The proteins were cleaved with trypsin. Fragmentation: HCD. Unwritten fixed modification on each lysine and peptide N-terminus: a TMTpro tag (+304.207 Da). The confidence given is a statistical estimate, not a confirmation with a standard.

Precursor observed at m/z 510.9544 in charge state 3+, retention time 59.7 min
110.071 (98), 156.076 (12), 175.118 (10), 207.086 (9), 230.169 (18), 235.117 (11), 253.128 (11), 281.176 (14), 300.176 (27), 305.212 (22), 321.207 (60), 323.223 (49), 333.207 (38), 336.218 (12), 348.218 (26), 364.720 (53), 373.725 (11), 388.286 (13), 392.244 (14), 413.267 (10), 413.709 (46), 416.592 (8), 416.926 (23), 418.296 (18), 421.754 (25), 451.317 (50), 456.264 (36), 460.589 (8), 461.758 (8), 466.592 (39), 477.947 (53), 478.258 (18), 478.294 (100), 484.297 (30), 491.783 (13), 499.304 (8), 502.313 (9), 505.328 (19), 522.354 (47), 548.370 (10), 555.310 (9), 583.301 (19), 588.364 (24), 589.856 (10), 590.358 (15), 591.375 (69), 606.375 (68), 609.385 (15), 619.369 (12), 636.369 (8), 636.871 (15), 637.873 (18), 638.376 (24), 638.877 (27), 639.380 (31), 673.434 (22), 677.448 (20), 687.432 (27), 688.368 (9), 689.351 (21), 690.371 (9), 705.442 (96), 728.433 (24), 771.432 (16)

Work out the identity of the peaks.
451.317 y1; 522.354 y2; 689.351 y3; 413.709 y4^2; 418.296 b1; 505.328 b2; 606.375 b3; 705.442 b4; 421.754 b5^2; 591.375 y3-98; 728.433 y4-98; 364.720 y4-98^2; 588.364 b3-18; 687.432 b4-18; 456.264 b6-98^2; 491.783 b7-98^2; 677.448 a4; 478.294 precursor-98^3; 110.071 imm(H); 305.212 tag ion

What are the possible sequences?
  LSTVHS[+79.9663]AK - 99%

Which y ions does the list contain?
y1, y2, y3 and y4.

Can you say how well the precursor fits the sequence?
Theoretical m/z = 510.9561, thus error = -3.3 ppm.